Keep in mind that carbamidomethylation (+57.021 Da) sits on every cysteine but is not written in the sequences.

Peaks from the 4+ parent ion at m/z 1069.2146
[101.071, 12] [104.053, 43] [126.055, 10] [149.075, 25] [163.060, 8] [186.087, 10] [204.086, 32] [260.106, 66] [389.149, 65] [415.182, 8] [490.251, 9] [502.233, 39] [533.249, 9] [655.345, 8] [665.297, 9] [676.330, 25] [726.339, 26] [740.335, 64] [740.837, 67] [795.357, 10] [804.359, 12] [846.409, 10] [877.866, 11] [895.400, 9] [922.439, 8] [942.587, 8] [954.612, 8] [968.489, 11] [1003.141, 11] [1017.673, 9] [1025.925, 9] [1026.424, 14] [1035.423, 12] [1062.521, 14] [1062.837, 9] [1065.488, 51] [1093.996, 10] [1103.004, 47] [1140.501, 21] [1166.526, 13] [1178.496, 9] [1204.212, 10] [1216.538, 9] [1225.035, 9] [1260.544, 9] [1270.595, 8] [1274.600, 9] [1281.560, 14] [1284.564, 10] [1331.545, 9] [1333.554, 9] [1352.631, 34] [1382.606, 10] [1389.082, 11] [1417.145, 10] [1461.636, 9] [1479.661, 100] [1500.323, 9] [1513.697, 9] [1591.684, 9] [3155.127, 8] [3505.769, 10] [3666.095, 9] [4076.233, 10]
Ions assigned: 1479.661 (y12), 740.837 (y12++ isotope), 260.106 (b2), 389.149 (b3), 740.335 (y12++), 1065.488 (y8), 1103.004 (y19++), 104.053 (imm(M)), 502.233 (b4), 676.330 (y5), 1026.424 (b20-H2O++ isotope), 1281.560 (y10), 1166.526 (y9), 101.071 (imm(Q)), 804.359 (y13++), 1389.082 (b27-NH3++), 877.866 (b16++), 795.357 (y13-H2O++), 186.087 (int GQ), 1382.606 (y11), 1093.996 (y19-H2O++), 533.249 (y8++), 1333.554 (b26++), 490.251 (y4), 665.297 (b5), 1025.925 (b20-H2O++), 415.182 (int PTDT)
Potential peptides: {"MQELYGDGKDGDTQTDAGGEPDSLGQQPTDTPYEWDLDK picked at isotope +1": "90%"}
Formula: C180H266N46O73S
Monoisotopic mass: 4271.8237 Da
Bond coverage: 14 of 38
Precursor neutral mass: 4272.829 Da (M+1 peak)
Order not shown by the fragments: M1-Q2, G6-D16, A17-E20, P21-Q26, P32-E34, D36-K39

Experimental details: Species sampled: Homo sapiens. The sample: material: cells; strain: 143B.TK- and its rho0 derivative (mixed); method: SILAC labelling, Q Exactive; silac mix: rho0 cells versus parental 143B.TK- cells. Proteolytic enzyme: trypsin. Precursor fragmentation: HCD.